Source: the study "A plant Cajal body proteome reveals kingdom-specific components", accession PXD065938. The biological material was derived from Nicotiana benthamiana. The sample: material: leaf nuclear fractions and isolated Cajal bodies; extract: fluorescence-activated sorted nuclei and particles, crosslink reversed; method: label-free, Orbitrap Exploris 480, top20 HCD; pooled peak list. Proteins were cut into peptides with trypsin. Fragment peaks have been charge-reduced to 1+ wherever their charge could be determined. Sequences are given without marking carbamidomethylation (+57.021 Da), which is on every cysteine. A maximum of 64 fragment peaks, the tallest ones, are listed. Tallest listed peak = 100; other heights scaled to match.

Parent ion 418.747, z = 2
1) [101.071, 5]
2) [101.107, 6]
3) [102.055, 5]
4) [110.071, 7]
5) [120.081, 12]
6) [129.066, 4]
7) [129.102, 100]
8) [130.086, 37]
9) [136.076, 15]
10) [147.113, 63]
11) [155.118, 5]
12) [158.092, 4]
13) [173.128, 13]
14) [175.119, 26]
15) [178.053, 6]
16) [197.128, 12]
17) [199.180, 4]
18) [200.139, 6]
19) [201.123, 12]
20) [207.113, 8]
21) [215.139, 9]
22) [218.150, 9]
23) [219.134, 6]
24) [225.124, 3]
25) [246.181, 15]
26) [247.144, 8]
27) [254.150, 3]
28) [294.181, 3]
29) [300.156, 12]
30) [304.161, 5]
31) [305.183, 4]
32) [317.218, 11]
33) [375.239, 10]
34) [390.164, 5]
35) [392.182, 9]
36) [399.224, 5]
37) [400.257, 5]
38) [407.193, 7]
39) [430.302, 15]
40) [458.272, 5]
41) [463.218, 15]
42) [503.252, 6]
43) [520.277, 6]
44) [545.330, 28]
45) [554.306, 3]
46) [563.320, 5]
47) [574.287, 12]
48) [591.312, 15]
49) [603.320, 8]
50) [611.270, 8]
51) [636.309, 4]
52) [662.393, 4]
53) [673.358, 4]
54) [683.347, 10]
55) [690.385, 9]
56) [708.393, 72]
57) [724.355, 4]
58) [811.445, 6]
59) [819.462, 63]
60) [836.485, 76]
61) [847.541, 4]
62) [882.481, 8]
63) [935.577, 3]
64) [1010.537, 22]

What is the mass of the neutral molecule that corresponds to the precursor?
The neutral mass is 835.479 Da, from (m/z − 1.00728) × 2.

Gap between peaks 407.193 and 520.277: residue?
Difference 113.084, in line with leucine or isoleucine (L/I) (residue mass 113.084).

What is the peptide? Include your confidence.
KYDIAVK (secure)

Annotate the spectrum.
{"y1": 147.113, "y2": 246.181, "y3": 317.218, "y4": 430.302, "y5": 545.330, "y6": 708.393, "b3": 407.193, "b4": 520.277, "b5": 591.312, "b6": 690.385, "y1-18": 129.102, "y1-17": 130.086, "b3-17": 390.164, "b4-17": 503.252, "b5-17": 574.287, "b6-17": 673.358, "a1": 101.107, "a5": 563.320, "prec": 836.485, "internal DIA": 300.156, "internal YDI": 392.182, "internal DIAV": 399.224, "internal YDIA": 463.218, "Y immonium": 136.076}

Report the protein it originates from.
Interferon-induced guanylate-binding protein 1-like (LOC104213313, A0A1U7VGX1, Nicotiana sylvestris), residues 657 to 663 (other genes whose proteins hold it: 5).